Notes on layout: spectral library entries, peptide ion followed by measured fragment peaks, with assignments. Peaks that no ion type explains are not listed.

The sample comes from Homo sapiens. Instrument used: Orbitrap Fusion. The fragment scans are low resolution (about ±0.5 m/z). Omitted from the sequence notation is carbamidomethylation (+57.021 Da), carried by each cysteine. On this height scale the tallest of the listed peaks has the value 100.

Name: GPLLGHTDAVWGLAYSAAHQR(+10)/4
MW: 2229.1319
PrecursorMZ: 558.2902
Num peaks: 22
159.0 100 W immonium
185.1 23 y1
268.1 16 b3
313.2 20 y2
340.3 25 y6++
421.7 36 y7++
450.2 27 y3
457.3 28 y8++ or y12+++
521.3 31 y4
542.4 24 y10++
592.3 40 y5
679.4 86 y6
680.3 31 y6 iso1
842.4 70 y7
843.4 28 y7 iso1
862.4 30 b9
863.4 15 b9 iso1
913.4 55 y8
914.4 26 y8 iso1
961.5 24 b10
962.5 17 b10 iso1
1083.5 24 y10
Confidence in the match: confident, 99%

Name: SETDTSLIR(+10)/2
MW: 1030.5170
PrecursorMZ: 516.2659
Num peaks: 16
185.1 35 y1
189.1 100 a2
199.1 12 b2-H2O
217.1 62 b2
280.2 9 y2-H2O
298.2 13 y2
411.3 17 y3
498.3 33 y4
507.5 11 prec-H2O++
599.4 77 y5
600.4 21 y5 iso1
714.3 43 y6
715.3 15 y6 iso1
797.4 12 y7-H2O
815.4 99 y7
816.4 43 y7 iso1
Confidence in the match: confident, 99%

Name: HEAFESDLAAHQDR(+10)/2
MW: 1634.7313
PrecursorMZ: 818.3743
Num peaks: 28
185.1 38 y1
239.1 47 a2
249.1 38 b2-H2O
267.1 100 b2
320.1 46 b3-H2O
338.1 26 b3
428.1 11 y3
485.2 10 b4
565.3 18 y4
614.2 9 b5
636.3 23 y5
685.5 9 y12++
707.3 15 y6
809.5 17 prec-H2O++
816.3 9 b7
820.4 42 y7
821.4 22 y7 iso1
935.5 13 y8
1022.4 38 y9
1023.5 25 y9 iso1
1151.5 30 y10
1152.5 22 y10 iso1
1298.6 36 y11
1299.5 33 y11 iso1
1352.5 10 y12-NH3
1369.6 71 y12
1370.6 75 y12 iso1
1498.6 18 y13
Confidence in the match: confident, 99%